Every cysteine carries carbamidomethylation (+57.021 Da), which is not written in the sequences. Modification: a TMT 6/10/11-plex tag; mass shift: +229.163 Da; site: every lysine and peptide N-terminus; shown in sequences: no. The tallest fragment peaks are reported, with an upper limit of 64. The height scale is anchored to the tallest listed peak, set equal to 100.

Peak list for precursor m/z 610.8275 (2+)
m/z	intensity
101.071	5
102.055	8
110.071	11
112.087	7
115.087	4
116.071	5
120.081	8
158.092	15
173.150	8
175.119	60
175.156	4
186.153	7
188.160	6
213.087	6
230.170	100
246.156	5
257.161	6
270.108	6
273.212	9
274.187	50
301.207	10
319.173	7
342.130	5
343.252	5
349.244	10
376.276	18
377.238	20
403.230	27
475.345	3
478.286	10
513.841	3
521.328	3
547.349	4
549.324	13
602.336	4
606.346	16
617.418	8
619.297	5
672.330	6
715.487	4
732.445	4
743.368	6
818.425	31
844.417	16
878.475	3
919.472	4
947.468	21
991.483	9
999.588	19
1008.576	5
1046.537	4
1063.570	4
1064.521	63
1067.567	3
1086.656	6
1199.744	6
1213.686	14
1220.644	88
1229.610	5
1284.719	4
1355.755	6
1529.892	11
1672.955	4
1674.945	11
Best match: FTAGPDEVR (0.99)
Modifications: only the fixed ones | Error: +0.4 ppm | Share of listed intensity explained: 63% | Protein match: Obg-like ATPase 1 (OLA1, Q9NTK5) | Location: 309-317 | Taxon: Homo sapiens | Precursor neutral mass: 1219.640 Da | Peptide ends: one end was not made by the enzyme
Annotated peaks: y1 +R = 175.119; y2 +V = 274.187; y3 +E = 403.230; y6 +GPD = 672.330; y7 +A = 743.368; y8 +T = 844.417; b1 +F = 377.238; b2 +T = 478.286; b3 +A = 549.324; b4 +G = 606.346; b6 +PD = 818.425; b7 +E = 947.468; b8 +V = 1046.537; y1-NH3 = 158.092; y2-NH3 = 257.161; a1 = 349.244; a3 = 521.328; a7 = 919.472; parent = 1220.644; GPD internal = 270.108; PDE internal = 342.130; immonium E = 102.055; immonium R-NH3 = 112.087; immonium F = 120.081; intact tag = 230.170

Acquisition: The origin of the sample is Homo sapiens. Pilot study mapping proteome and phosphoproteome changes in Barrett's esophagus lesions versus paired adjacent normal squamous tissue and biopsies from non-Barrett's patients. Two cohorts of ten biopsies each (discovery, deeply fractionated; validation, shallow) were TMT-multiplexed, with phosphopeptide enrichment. Proteins were proteolysed with trypsin. The spectra were recorded on Q Exactive HF-X. Fragment m/z values are singly charged equivalents where a charge could be assigned, and as recorded otherwise.